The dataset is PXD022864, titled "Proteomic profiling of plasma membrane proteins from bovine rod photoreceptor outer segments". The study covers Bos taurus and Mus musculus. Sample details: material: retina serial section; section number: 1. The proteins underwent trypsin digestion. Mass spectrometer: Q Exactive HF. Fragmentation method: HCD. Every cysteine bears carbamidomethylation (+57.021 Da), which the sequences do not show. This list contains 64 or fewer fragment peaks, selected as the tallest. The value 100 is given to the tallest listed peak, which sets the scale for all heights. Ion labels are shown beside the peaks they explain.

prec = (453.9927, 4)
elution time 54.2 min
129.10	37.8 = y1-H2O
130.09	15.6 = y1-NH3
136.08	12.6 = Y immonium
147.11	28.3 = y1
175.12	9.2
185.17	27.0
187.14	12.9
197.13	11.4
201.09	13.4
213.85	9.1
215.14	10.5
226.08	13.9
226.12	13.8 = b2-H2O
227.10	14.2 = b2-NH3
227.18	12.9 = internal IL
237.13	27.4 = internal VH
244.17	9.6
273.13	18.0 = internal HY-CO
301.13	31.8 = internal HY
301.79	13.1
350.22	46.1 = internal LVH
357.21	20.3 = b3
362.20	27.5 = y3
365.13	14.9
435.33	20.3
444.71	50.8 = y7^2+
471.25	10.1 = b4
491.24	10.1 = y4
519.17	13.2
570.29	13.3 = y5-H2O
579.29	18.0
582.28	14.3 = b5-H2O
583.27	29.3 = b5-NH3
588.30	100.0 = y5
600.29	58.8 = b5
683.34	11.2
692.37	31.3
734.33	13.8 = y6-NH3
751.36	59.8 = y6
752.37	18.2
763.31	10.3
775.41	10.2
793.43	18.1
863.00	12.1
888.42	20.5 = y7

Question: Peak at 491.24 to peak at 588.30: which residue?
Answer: Measured gap 97.06 versus residue mass 97.05: a match to proline (P).

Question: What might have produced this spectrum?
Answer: KDLNEILVHYPESQK, probability 99%

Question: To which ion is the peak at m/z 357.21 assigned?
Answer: m/z 357.21 is assigned as b3, that is, the first 3 residues (KDL), charge 1+.

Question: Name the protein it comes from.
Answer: Cyclic nucleotide-gated channel beta-1 (CNGB1, Q28181, Bos taurus), residues 1174 to 1188; number of other genes with the same peptide: 2.

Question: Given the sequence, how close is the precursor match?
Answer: The calculated value is m/z 453.9927, and the resulting error is 0.0 ppm.

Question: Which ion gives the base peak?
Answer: m/z 588.30 represents y5, namely the last 5 residues (PESQK), charge 1+.